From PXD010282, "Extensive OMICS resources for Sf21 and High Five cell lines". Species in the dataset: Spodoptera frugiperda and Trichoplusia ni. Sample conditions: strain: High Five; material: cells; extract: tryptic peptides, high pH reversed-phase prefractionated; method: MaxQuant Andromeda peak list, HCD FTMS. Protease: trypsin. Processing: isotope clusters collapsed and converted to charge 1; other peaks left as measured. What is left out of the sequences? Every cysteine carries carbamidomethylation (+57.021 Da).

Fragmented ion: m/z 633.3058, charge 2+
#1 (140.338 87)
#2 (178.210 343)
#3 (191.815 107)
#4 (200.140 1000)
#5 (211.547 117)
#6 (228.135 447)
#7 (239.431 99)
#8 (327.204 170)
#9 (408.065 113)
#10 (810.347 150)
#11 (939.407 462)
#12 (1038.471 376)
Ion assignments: 939.407: y8, 1038.471: y9, 228.135: b2, 327.204: b3, 200.140: a2
Peptide: NLVETSQAEM[Oxidation]K, probability 0.60
Precursor neutral mass: 1264.597 Da